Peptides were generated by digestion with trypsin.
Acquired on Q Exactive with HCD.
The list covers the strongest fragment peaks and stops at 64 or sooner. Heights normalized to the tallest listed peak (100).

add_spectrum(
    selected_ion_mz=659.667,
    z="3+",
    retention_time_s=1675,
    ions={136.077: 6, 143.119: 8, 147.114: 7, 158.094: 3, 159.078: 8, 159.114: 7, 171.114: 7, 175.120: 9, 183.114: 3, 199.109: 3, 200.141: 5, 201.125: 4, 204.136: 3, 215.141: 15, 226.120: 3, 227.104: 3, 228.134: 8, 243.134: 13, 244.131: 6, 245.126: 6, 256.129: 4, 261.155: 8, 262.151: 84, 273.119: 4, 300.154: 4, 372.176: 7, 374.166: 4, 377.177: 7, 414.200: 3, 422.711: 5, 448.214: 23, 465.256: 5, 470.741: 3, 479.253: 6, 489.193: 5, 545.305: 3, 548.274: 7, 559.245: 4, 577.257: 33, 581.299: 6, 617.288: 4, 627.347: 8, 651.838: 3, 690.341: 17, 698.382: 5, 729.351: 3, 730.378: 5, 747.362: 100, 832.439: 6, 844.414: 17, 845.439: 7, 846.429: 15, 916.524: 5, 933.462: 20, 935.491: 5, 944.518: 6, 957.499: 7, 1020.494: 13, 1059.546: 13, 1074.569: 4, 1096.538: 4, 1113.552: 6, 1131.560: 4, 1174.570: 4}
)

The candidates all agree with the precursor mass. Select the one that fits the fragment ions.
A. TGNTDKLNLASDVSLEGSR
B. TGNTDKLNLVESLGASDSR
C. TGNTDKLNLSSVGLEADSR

Option: C; peptide: TGNTDKLNLSSVGLEADSR. Count of matched b and y ions: 14 for A, 14 for B and 21 for C.

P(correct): 0.99
Peak assignments: y1 175.120, y2 262.151, y3 377.177, y4 448.214, y5 577.257, y6 690.341, y7 747.362, y8 846.429, y9 933.462, y10 1020.494, b2 159.078, b3 273.119, b4 374.166, b5 489.193, b6 617.288, b7 730.378, b8 844.414, b8^2+ 422.711, b9 957.499, b9^2+ 479.253, b11 1131.560, y1-17 158.094, y5-18 559.245, y7-18 729.351, b8-17^2+ 414.200, b9-17^2+ 470.741, b11-18 1113.552, a3 245.126, internal-GL-28 143.119, internal-GL 171.114, internal-LS-18 183.114, internal-LN-28 200.141, internal-LS 201.125, internal-LE-28 215.141, internal-LN 228.134, internal-LE 243.134, internal-DK 244.131, internal-GLE 300.154